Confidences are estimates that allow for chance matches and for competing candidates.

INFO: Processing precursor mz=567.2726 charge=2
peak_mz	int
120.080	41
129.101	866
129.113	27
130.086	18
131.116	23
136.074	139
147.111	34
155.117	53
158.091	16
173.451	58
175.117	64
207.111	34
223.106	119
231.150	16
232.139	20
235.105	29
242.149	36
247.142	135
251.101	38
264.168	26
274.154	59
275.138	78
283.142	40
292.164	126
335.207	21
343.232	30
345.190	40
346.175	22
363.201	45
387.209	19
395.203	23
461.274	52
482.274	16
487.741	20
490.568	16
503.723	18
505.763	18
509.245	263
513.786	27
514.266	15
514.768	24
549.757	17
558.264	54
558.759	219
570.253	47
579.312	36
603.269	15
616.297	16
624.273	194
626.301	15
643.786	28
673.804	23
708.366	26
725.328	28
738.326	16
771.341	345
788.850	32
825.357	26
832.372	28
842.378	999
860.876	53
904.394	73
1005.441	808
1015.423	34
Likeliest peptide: KYAFDNYGR (99%)
Theoretical neutral mass: 1132.5302 Da
Error: +0.4 ppm
Intensity explained: 63%
Bonds covered: 8 of 8
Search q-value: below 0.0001
Order taken from the database: none
Peak labels:
175.117	y1
232.139	y2
395.203	y3
509.245	y4
624.273	y5
771.341	y6
842.378	y7
1005.441	y8
292.164	b2
363.201	b3
158.091	y1-NH3
825.357	y7-NH3
274.154	b2-H2O
275.138	b2-NH3
345.190	b3-H2O
346.175	b3-NH3
264.168	a2
335.207	a3
558.264	precursor-H2O++
558.759	precursor-NH3++
207.111	int YA-CO
235.105	int YA
120.080	F immonium
129.113	R immonium
136.074	Y immonium

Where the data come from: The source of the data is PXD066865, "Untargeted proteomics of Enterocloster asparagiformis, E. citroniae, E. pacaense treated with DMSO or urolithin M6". Sample conditions: material: cell lysate; treatment: vehicle (DMSO); time: 4 h. Proteolytic enzyme: trypsin. Instrument of acquisition: Orbitrap Fusion.